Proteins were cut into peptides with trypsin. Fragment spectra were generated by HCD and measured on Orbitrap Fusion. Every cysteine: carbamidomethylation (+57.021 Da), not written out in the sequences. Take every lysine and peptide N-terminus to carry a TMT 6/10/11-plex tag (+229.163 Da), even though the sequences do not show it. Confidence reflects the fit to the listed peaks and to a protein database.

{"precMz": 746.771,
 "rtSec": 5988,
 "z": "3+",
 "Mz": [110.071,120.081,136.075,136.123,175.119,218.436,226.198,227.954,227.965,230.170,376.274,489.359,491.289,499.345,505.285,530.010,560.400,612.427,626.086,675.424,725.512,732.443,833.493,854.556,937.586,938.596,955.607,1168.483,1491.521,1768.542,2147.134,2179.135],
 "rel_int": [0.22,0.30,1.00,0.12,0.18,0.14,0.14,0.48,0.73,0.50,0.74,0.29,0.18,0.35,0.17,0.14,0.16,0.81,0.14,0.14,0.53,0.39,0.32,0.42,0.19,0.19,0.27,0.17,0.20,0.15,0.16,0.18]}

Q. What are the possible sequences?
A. GLVLLETYSSLTGDALK, very high, 99%

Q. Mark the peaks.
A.
136.075  imm(Y)
612.427  b4
376.274  y1
725.512  b5
230.170  tag ion
854.556  b6
732.443  y5
499.345  b3
833.493  y6
489.359  y2
955.607  b7
938.596  b7-H2O M+1
937.586  b7-H2O
560.400  y3
675.424  y4

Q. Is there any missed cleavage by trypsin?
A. No missed cleavages.

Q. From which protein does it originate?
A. TRPL translocation defect protein 14 (Ttd14, Q7K556), residues 395 to 411.

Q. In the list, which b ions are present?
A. b3, b4, b5, b6 and b7.

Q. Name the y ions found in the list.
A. y1, y2, y3, y4, y5 and y6.